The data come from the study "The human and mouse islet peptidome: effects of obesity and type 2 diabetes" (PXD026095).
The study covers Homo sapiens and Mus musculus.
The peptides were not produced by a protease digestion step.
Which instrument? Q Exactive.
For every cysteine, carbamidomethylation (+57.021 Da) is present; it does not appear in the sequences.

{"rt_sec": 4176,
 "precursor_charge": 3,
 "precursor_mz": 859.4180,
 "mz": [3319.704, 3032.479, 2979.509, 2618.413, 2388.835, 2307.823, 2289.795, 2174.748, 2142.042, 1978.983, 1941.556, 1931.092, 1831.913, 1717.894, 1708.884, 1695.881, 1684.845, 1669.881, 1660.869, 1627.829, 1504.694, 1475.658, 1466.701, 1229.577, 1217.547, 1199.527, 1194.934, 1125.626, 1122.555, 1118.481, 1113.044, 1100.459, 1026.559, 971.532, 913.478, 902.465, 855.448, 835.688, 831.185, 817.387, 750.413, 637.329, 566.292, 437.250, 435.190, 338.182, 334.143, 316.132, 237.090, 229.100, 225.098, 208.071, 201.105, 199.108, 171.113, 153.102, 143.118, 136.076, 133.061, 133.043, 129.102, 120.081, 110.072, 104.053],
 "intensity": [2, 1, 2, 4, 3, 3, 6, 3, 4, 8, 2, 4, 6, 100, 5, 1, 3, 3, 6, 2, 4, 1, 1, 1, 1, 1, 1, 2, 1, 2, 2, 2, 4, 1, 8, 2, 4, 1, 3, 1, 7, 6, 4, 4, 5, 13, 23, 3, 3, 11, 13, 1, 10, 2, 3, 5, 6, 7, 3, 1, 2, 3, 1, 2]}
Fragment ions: 104.05 -> M immonium | 110.07 -> H immonium | 120.08 -> F immonium | 133.04 -> C(cam) immonium | 136.08 -> Y immonium | 225.10 -> b2 | 237.09 -> y2 | 316.13 -> y3-H2O | 334.14 -> y3 | 338.18 -> b3 | 435.19 -> y4 | 437.25 -> b4 | 566.29 -> b5 | 637.33 -> b6 | 750.41 -> b7 | 913.48 -> b8 | 1026.56 -> b9 | 1113.04 -> b19-H2O²⁺ | 1125.63 -> b10 | 1627.83 -> b14 | 1684.85 -> b15 | 1831.91 -> b16 | 1978.98 -> b17 | 2142.04 -> b18
Top hit: SHLVEALYLVCGERGFFYTPMS
Confidence: 99%
PTMs: only the fixed ones | Share of listed intensity explained: 39% | Backbone bonds with an ion: 16 of 21 | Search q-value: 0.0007 | Protein: Insulin-2 (Ins2, P01326) | Residues: 33-54 | Organism: Mus musculus